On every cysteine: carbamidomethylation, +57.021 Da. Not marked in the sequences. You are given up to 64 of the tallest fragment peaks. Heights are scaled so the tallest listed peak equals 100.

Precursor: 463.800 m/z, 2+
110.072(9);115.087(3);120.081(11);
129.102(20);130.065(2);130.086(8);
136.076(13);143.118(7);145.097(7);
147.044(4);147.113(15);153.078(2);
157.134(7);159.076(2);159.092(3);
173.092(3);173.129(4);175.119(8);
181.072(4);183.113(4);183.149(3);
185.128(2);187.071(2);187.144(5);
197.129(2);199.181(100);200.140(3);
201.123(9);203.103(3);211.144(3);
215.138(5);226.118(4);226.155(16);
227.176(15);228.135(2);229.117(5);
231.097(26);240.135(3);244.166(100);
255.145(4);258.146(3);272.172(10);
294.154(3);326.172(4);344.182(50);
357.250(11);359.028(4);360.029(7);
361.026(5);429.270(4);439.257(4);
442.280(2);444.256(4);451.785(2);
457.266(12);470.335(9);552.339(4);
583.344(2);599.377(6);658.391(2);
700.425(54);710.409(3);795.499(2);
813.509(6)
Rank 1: LITELLPK (99%)
Mods: none | Chemical formula: C44H79N9O12 | Theoretical neutral mass: 925.5848 Da | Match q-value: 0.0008 | Organism: Tenebrio molitor
Peak assignments:
- 129.10: y1-H2O
- 130.09: y1-NH3
- 147.11: y1
- 183.15: int(LP-CO)
- 187.14: int(IT-CO)
- 197.13: int(IT-H2O)
- 199.18: a2
- 203.10: int(TE-CO)
- 211.14: int(LP)
- 215.14: int(IT)
- 226.16: y2-H2O
- 227.18: b2
- 231.10: int(TE)
- 244.17: y2
- 326.17: int(ITE-H2O)
- 344.18: int(ITE)
- 357.25: y3
- 429.27: a4
- 439.26: b4-H2O
- 457.27: b4
- 470.34: y4
- 552.34: b5-H2O
- 599.38: y5
- 700.43: y6
- 795.50: y7-H2O
- 813.51: y7

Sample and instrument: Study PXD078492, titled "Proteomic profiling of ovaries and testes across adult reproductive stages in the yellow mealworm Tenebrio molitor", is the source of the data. Derived from Tenebrio molitor. Recorded for this sample: material: ovary; time: 1 days post-eclosion. Proteins were digested with trypsin. Instrument: Q Exactive HF (fragmentation by HCD).